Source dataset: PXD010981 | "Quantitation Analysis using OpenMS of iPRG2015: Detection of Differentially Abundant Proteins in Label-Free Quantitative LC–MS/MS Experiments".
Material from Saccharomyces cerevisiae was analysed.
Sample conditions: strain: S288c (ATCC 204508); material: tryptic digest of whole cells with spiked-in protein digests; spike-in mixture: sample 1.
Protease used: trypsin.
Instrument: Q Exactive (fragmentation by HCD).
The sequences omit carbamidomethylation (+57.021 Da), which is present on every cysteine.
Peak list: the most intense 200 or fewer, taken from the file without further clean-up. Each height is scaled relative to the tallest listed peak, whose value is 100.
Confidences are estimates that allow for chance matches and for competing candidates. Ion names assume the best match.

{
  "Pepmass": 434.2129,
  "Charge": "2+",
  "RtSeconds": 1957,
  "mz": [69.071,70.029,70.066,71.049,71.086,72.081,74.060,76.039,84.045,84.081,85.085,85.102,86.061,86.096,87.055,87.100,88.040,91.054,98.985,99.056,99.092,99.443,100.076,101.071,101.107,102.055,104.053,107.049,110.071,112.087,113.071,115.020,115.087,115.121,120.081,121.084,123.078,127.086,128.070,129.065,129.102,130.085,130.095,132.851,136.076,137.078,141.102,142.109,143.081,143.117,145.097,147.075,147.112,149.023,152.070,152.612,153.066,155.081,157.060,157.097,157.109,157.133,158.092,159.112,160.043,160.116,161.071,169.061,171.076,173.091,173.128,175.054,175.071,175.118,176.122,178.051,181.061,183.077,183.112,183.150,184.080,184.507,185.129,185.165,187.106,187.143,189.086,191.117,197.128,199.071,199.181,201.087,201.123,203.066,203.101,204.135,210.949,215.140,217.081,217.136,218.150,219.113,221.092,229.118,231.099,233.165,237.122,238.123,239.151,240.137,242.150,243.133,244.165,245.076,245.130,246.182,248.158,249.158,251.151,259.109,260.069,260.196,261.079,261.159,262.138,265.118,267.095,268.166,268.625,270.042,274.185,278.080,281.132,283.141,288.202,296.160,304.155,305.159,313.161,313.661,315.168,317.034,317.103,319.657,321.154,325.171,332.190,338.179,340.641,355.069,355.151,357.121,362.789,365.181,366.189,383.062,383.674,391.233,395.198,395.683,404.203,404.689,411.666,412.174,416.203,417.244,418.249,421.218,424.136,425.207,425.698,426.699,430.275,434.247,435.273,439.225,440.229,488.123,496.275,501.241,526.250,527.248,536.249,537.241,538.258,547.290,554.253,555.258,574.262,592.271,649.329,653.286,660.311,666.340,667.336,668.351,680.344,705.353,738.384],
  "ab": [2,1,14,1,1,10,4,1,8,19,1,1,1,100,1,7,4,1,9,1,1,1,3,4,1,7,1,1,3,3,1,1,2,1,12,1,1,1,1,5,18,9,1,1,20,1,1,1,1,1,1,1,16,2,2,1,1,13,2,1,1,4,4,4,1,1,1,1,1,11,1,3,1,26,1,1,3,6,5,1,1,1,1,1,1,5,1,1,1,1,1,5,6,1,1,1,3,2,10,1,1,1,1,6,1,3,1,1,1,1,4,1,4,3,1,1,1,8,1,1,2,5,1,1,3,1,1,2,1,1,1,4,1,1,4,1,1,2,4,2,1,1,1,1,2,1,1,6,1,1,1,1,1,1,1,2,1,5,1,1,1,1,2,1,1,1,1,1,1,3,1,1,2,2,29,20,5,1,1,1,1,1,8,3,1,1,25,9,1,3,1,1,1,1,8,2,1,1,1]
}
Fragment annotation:
175.118 → y1 +R
338.179 → y2 +Y
439.225 → y3 +T
554.253 → y4 +D
667.336 → y5 +L
201.087 → b2 +EA
157.109 → y1-H2O
158.092 → y1-NH3
321.154 → y2-NH3
421.218 → y3-H2O
268.625 → y4-H2O++
649.329 → y5-H2O
183.077 → b2-H2O
296.160 → b3-H2O
102.055 → a1
173.091 → a2
425.207 → parent-H2O++
425.698 → parent-NH3++
157.133 → internal-AL-CO
185.129 → internal-AL
189.086 → internal-DT-CO
199.071 → internal-DT-H2O
201.123 → internal-LD-CO
217.081 → internal-DT
229.118 → internal-LD
237.122 → internal-TY-CO
265.118 → internal-TY
74.060 → imm. T
84.045 → imm. E-H2O
86.096 → imm. L/I
88.040 → imm. D
112.087 → imm. R-NH3
136.076 → imm. Y
87.100 → imm. L/I isotope
137.078 → imm. Y isotope
176.122 → y1 isotope
184.080 → b2-H2O isotope
440.229 → y3 isotope
555.258 → y4 isotope
Assignment: EALDTYR [98%]
Calculated mass: 866.4134 Da
Explained intensity: 47%
Taxon: Saccharomyces cerevisiae
Precursor neutral mass: 866.411 Da
Order not fixed by the main ion series: E1-A2